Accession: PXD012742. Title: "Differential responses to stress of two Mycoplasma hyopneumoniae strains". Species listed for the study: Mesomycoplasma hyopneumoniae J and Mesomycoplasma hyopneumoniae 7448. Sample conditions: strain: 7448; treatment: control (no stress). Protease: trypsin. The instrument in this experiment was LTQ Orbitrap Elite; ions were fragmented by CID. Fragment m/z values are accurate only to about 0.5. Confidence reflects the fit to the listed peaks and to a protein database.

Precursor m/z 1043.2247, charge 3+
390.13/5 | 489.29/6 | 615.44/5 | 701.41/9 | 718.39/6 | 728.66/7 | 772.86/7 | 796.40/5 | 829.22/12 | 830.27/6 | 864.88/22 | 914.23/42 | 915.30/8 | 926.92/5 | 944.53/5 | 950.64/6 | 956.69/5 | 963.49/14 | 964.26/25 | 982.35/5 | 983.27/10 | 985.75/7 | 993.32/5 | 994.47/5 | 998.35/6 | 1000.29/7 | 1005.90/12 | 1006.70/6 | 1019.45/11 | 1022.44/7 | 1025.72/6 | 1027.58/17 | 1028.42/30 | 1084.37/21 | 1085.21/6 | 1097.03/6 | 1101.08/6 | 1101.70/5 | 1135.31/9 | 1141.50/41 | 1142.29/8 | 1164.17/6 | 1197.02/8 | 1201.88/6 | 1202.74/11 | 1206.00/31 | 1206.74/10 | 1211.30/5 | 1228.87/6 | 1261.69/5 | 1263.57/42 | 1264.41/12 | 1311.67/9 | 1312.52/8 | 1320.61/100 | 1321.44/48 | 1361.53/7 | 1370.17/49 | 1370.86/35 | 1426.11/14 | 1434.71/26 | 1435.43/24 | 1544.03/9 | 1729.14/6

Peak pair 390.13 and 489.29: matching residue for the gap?
The gap comes to 99.16. The residue that fits is valine (V), residue mass 99.07.

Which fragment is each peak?
mz,ion
390.13,b3
489.29,b4
615.44,y5
701.41,b6-NH3
718.39,b6
829.22,y15++
864.88,y16++
914.23,y17++
944.53,b8-NH3
956.69,y26+++
963.49,y18++
964.26,b17++
985.75,y9
1005.90,y27+++ or b18-H2O++
1027.58,y19++
1084.37,y20++
1141.50,y21++
1202.74,b10
1206.00,y22++
1263.57,y23++
1311.67,y24-NH3++ or y24-H2O++
1320.61,y24++
1370.17,y25++
1434.71,y26++
1544.03,y14

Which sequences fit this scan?
LFEVNDENLQVVAINDLTDASVLAHLFK, 99%

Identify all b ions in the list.
b3, b4, b6, b10 and b17.